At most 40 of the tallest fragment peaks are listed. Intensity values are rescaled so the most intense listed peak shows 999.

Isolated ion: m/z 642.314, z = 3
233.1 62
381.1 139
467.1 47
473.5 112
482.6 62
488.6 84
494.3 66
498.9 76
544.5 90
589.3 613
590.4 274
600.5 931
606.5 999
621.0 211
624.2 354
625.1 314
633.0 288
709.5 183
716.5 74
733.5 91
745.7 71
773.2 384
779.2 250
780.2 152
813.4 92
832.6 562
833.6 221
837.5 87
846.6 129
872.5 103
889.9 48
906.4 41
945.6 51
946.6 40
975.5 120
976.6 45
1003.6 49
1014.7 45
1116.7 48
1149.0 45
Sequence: TMQ(deam)ELEIELQSQLSM(ox)K [fairly high, 85%]; something unlisted [very low, 15%]
Theoretical neutral mass: 1923.9169 Da; Neutral mass: 1923.920 Da; Stretches of unproven order: T1-M2, Q3-E6, S11-Q12, S14-M15
Annotation: 233.1 is b2, 381.1 is y3, 488.6 is b8 2+, 494.3 is y4, 709.5 is y6, 733.5 is b6, 773.2 is b13 2+, 837.5 is y7, 846.6 is b7, 889.9 is b15 2+, 975.5 is b8, 976.6 is b8 iso1

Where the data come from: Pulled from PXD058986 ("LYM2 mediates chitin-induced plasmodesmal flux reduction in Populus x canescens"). This one is from Populus tremula x Populus alba. Recorded for this sample: strain: INRA 717-1B4; material: leaf; extract: chitin bead affinity pull-down, SDS-PAGE gel slice in-gel tryptic digest. Digestion: trypsin. MS/MS acquired on LTQ Orbitrap Velos. Low-resolution MS/MS; allow 0.5 m/z on fragment masses.